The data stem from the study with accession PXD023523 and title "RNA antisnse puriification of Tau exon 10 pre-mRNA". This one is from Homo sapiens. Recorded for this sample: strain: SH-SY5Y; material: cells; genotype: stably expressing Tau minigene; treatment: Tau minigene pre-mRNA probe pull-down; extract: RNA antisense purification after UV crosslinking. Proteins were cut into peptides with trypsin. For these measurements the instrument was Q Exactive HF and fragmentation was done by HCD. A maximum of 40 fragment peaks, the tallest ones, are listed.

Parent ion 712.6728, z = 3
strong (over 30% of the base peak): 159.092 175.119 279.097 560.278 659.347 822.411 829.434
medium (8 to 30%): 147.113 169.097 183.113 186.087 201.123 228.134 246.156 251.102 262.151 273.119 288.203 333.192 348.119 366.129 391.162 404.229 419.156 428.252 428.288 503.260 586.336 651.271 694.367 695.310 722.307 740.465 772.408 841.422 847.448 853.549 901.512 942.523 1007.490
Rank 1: YDSAPATDGSGTALGWT[Dehydrated]VAWK 0.40
Observed mass: 2134.997 Da
Peak annotations: 147.113 = y1 | 333.192 = y2 | 404.229 = y3 | 586.336 = y5 | 772.408 = y6 | 829.434 = y7 | 942.523 = y8 | 279.097 = b2 | 366.129 = b3 | 841.422 = y17-H2O 2+ | 348.119 = b3-H2O | 419.156 = b4-H2O | 251.102 = a2 | 159.092 = immonium W